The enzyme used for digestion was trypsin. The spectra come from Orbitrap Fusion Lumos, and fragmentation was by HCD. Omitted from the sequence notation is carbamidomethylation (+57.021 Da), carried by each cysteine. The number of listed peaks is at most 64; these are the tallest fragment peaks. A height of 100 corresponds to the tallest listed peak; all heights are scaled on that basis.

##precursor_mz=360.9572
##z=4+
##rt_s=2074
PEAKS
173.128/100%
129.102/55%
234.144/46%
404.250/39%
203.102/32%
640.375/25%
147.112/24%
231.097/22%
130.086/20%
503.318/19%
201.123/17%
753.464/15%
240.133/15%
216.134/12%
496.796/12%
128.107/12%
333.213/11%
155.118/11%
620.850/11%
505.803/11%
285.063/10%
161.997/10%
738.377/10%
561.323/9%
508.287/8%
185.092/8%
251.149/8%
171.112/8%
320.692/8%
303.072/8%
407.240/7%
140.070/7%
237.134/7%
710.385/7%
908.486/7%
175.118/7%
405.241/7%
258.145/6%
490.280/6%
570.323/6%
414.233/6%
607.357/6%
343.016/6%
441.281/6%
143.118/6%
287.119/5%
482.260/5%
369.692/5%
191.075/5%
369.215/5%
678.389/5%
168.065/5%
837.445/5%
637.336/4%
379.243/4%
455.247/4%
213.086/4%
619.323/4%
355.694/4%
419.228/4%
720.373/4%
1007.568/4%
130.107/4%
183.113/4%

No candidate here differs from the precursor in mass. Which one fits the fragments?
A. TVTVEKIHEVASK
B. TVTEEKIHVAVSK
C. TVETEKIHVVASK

TVTEEKIHVAVSK, labeled B.

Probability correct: 99%
Annotated peaks: [(147.112, "y1"), (234.144, "y2"), (333.213, "y3"), (404.250, "y4"), (503.318, "y5"), (640.375, "y6"), (320.692, "y6^2"), (753.464, "y7"), (441.281, "y8^2"), (505.803, "y9^2"), (570.323, "y10^2"), (620.850, "y11^2"), (414.233, "y11^3"), (201.123, "b2"), (129.102, "y1-H2O"), (130.086, "y1-NH3"), (216.134, "y2-H2O"), (496.796, "y9-H2O^2"), (561.323, "y10-H2O^2"), (183.113, "b2-H2O"), (173.128, "a2"), (143.118, "VA-CO internal"), (171.112, "VA internal"), (203.102, "TE-CO internal"), (213.086, "TE-H2O internal"), (231.097, "TE internal"), (237.134, "HV internal"), (240.133, "EK-H2O internal"), (251.149, "IH internal"), (258.145, "EK internal"), (379.243, "KIH internal"), (407.240, "HVAV internal"), (508.287, "EKIH internal")]